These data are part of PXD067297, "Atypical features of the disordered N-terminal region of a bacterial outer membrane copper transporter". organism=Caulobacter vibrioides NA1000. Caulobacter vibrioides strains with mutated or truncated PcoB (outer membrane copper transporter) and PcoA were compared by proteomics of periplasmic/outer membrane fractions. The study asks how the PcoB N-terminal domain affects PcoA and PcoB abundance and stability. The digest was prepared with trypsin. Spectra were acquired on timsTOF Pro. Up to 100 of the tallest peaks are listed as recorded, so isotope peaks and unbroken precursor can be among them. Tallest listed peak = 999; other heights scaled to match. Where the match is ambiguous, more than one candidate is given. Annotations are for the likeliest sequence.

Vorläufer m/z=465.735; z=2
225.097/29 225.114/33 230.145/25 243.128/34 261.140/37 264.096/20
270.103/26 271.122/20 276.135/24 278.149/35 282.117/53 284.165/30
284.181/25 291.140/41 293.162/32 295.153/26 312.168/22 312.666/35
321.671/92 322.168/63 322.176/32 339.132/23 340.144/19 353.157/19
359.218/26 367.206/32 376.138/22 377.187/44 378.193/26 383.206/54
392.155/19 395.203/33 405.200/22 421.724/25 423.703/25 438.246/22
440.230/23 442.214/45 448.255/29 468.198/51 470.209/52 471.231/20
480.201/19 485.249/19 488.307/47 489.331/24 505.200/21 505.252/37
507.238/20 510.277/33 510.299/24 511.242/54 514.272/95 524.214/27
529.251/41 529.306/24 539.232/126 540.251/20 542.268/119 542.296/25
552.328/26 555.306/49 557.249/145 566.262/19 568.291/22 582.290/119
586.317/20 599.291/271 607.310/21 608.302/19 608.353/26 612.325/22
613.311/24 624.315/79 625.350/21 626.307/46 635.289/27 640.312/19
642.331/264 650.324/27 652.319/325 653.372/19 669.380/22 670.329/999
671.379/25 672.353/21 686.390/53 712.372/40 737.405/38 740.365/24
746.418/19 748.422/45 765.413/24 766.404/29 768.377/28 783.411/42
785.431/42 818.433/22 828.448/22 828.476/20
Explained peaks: y2 +IE at 261.14 | b3 +GHS at 282.12 | b4 +I at 395.20 | b5 +F at 542.27 | b6 +G at 599.29 | b7 +A at 670.33 | b8 +I at 783.41 | b4-H2O at 377.19 | b6-H2O^2 at 291.14 | b7-H2O at 652.32 | b8-H2O at 765.41 | b8-H2O^2 at 383.21 | a4 at 367.21 | a5 at 514.27 | a7 at 642.33 | int. FGA at 276.14 | int. HSIF at 485.25
Best candidate: GHSIFGAIE, probability 98%
Matched intensity: 47%; Backbone bonds with an ion: 6 of 8; From protein: Fumarylacetoacetase superfamily protein (CCNA_02614, A0A0H3CB03); Position in protein: 321-329; Species: Caulobacter vibrioides; Measured neutral mass: 929.455 Da